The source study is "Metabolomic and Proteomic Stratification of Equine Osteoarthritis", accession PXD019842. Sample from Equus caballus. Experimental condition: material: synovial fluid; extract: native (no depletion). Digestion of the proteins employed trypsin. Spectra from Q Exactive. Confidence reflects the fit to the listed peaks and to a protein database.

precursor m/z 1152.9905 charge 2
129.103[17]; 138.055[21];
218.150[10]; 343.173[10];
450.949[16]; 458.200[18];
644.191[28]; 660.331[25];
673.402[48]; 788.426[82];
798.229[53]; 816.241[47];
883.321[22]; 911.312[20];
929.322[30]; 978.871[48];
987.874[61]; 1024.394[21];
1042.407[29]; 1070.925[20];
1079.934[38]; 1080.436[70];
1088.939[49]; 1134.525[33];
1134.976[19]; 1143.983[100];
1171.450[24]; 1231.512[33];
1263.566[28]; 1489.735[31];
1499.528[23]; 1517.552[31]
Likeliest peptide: EC[+57.0215]C[+57.0215]H[+57.0215]GDLLEC[+57.0215]ADDRADLAK (prob. 0.35); or [+57.0215]-EC[+57.0215]C[+57.0215]HGDLLEC[+57.0215]ADDRADLAK (prob. 0.25); or E[+57.0215]C[+57.0215]C[+57.0215]HGDLLEC[+57.0215]ADDRADLAK (prob. 0.10)
Observed mass: 2303.966 Da
Peak assignments for the first candidate:
129.103[17] (y1-H2O); 138.055[21] (?);
218.150[10] (y2); 343.173[10] (int(DRA));
450.949[16] (?); 458.200[18] (int(ADDR));
644.191[28] (b4); 660.331[25] (?);
673.402[48] (y6); 788.426[82] (y7);
798.229[53] (b6-H2O); 816.241[47] (b6);
883.321[22] (?); 911.312[20] (b7-H2O);
929.322[30] (b7); 978.871[48] (b16-H2O^2);
987.874[61] (b16^2); 1024.394[21] (b8-H2O);
1042.407[29] (b8); 1070.925[20] (b18-H2O^2);
1079.934[38] (b18^2); 1080.436[70] (b18^2 13C);
1088.939[49] (?); 1134.525[33] (y10);
1134.976[19] (?); 1143.983[100] (parent-H2O^2);
1171.450[24] (b9); 1231.512[33] (?);
1263.566[28] (y11); 1489.735[31] (y13);
1499.528[23] (b12-H2O); 1517.552[31] (b12)